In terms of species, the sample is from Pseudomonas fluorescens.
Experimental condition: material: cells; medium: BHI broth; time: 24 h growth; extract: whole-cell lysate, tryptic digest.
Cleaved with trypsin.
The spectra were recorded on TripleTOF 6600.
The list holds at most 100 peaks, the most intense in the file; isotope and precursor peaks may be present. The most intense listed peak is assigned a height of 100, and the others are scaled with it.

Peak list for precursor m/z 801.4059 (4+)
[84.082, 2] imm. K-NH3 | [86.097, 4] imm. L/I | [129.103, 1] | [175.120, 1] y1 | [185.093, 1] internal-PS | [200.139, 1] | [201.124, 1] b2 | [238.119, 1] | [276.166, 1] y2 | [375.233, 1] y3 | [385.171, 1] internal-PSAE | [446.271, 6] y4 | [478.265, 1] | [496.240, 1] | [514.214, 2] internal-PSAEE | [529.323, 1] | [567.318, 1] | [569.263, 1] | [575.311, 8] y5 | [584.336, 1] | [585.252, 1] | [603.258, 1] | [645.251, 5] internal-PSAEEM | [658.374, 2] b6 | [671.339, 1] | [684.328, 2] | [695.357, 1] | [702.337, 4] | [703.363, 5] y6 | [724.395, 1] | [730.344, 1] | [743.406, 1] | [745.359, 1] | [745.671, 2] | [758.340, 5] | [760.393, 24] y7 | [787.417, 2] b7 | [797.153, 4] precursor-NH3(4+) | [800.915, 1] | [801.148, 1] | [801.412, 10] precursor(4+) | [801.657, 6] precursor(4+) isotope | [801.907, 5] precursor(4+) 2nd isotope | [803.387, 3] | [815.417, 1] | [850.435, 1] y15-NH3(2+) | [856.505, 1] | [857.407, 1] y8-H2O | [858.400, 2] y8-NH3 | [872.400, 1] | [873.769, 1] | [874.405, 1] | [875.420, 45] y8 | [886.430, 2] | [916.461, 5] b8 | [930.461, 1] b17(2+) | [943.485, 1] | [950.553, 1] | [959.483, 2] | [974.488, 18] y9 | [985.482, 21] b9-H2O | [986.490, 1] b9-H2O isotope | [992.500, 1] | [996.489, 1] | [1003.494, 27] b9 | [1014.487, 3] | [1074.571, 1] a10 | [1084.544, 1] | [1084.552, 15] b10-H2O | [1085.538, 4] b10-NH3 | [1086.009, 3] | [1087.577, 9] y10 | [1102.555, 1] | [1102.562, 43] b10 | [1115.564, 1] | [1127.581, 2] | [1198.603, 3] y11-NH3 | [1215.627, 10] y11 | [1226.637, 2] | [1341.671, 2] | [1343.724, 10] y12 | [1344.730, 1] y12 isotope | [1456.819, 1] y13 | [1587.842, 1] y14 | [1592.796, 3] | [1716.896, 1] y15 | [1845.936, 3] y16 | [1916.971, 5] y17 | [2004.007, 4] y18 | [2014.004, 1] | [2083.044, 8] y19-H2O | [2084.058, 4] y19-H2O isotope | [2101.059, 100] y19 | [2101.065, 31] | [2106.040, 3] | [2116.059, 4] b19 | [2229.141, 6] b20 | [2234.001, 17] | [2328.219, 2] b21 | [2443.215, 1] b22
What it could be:
1. LSSIKEEESVPSAEEMIKQLVDGQEAVTR - 0.99
Modifications: none
Formula: C135H228N36O51S
Mass error: -4.1 ppm
Share of listed intensity explained: 79%
Taxon: Pseudomonas fluorescens
Observed mass: 3201.594 Da
Stretches of unproven order: L1-S2, S3-E6